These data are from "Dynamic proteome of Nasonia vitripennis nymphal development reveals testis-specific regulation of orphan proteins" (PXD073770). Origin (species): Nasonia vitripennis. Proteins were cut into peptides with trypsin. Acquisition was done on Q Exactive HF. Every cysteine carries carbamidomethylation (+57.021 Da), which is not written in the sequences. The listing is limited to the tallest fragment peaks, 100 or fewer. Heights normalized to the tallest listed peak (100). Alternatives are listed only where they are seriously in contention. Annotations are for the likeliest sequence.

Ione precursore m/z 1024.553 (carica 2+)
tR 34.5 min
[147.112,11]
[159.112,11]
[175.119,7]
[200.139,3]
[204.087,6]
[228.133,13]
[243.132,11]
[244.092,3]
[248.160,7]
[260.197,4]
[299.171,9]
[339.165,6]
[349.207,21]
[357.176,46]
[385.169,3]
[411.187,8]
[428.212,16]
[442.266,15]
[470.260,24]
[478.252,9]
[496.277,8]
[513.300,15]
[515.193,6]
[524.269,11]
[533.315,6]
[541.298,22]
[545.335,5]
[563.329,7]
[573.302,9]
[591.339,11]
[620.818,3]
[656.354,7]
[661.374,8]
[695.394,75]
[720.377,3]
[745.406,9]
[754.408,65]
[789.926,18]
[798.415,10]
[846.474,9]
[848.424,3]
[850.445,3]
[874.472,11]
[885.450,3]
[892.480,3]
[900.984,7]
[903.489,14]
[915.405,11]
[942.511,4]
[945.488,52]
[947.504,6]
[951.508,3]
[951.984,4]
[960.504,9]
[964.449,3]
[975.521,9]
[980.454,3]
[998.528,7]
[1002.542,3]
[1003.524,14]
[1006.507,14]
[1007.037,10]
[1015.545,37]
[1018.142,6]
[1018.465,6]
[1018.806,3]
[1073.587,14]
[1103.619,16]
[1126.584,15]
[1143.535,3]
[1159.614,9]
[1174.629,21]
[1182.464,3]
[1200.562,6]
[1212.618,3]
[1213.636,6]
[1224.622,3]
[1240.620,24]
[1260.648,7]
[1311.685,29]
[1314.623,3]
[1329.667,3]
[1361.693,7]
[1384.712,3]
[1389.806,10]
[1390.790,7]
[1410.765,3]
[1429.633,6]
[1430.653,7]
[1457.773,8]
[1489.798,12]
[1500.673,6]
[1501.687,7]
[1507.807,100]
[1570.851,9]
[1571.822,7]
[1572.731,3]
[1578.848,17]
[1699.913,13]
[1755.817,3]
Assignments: 147.112 y1+ | 248.160 y2+ | 349.207 y3+ | 478.252 y4+ | 591.339 y5+ | 720.377 y6+ | 848.424 y7+ | 945.488 y8+ | 1073.587 y9+ | 1174.629 y10+ | 1311.685 y11+ | 656.354 y11++ | 1410.765 y12+ | 1507.807 y13+ | 754.408 y13++ | 1578.848 y14+ | 789.926 y14++ | 846.474 y15++ | 903.489 y16++ | 243.132 b2+ | 357.176 b3+ | 470.260 b4+ | 541.298 b5+ | 874.472 b8+ | 975.521 b9+ | 1103.619 b10+ | 1457.773 b13+ | 1570.851 b14+ | 1699.913 b15+ | 850.445 b15++ | 900.984 b16++ | 951.508 b17++ | 1489.798 y13-H2O+ | 745.406 y13-H2O++ | 339.165 b3-H2O+ | 524.269 b5-NH3+ | 942.511 b17-H2O++ | 442.266 a4+ | 513.300 a5+ | 1015.545 parent-H2O++ | 200.139 int NL-CO | 228.133 int NL | 244.092 int EN | 299.171 int NLA | 428.212 int ENLA | 563.329 int PVHTK
Shortlist:
#1 LENLAPVHTKPQELETTK [0.99]
Modified residues: none | Elemental formula: C90H150N24O30 | Theoretical neutral mass: 2047.0950 Da | Bond coverage: 16 of 17 | Organism: Nasonia vitripennis | Order not fixed by the main ion series: L1-E2